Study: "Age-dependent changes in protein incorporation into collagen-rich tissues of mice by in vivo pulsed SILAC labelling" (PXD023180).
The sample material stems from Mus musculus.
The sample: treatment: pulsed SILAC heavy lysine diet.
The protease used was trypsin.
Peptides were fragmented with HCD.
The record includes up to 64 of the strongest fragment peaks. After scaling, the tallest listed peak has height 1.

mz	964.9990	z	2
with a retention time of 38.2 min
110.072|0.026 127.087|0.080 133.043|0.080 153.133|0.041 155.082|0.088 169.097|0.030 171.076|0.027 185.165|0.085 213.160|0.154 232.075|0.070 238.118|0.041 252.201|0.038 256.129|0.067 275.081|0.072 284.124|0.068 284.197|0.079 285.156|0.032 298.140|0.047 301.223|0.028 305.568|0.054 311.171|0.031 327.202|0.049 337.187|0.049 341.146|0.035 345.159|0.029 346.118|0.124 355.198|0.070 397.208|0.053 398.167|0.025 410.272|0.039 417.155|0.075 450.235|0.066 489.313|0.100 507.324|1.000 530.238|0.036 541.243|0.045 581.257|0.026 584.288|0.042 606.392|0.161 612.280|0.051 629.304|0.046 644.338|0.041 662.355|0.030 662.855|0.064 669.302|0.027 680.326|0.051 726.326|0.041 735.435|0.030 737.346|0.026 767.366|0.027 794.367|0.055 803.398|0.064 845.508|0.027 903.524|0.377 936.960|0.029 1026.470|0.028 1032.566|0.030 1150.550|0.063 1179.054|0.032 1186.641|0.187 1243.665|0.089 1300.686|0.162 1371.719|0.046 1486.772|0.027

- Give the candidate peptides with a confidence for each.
  #1 VLAC[+57.0215]NAGGPGEPAEVPGTVK[+6.0201] (0.99)

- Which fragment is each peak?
  y1 at 153.133 | y2 at 252.201 | y4 at 410.272 | y5 at 507.324 | y6 at 606.392 | y7 at 735.435 | y9 at 903.524 | y10 at 1032.566 | y12 at 1186.641 | y13 at 1243.665 | y14 at 1300.686 | y15 at 1371.719 | b2 at 213.160 | b3 at 284.197 | b6 at 629.304 | b11 at 1026.470 | y5-H2O at 489.313 | b5-NH3 at 541.243 | b6-NH3 at 612.280 | b7-NH3 at 669.302 | b8-NH3 at 726.326 | a2 at 185.165 | int GP-CO at 127.087 | int GP at 155.082 | int PA at 169.097 | int AC[+57.0215] at 232.075 | int PGT-H2O at 238.118 | int PGT at 256.129 | int C[+57.0215]N at 275.081 | int PGE at 284.124 | int EPA at 298.140 | int GPGE at 341.146 | int LAC[+57.0215] at 345.159 | int AC[+57.0215]N at 346.118 | int VPGT at 355.198 | int PAEV at 397.208 | int AC[+57.0215]NA at 417.155 | int PGEPAE at 581.257 | immonium C(cam) at 133.043